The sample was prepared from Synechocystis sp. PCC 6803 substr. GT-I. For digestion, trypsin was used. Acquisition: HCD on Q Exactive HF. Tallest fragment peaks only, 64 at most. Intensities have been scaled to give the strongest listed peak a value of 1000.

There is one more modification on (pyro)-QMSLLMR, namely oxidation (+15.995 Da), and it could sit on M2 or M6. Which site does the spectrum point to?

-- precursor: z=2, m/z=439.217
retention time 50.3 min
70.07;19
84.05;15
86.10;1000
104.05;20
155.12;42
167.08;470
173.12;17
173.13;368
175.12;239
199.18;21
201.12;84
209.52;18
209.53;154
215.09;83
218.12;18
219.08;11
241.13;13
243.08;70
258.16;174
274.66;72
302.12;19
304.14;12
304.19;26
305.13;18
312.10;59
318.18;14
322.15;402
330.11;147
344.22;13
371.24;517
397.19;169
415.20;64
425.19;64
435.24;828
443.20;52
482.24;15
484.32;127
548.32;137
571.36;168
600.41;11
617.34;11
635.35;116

M6 bears the modification, and the peptide is (pyro)-QMSLLM(ox)R. The signal assigned to y2 at 322.15, b3 at 330.11 and y3 at 435.24 is compatible with M6 and not with M2.

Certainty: 99%
Interpreted peaks: 175.12 -> y1; 322.15 -> y2; 435.24 -> y3; 548.32 -> y4; 274.66 -> y4^2; 635.35 -> y5; 318.18 -> y5^2; 243.08 -> b2; 330.11 -> b3; 443.20 -> b4; 258.16 -> y2-CH4SO; 304.14 -> y2-H2O; 305.13 -> y2-NH3; 371.24 -> y3-CH4SO; 484.32 -> y4-CH4SO; 571.36 -> y5-CH4SO; 617.34 -> y5-H2O; 312.10 -> b3-H2O; 425.19 -> b4-H2O; 84.05 -> a1; 215.09 -> a2; 302.12 -> a3; 415.20 -> a4; 173.13 -> internal SL-CO; 201.12 -> internal SL; 219.08 -> internal MS; 86.10 -> imm. L/I; 104.05 -> imm. M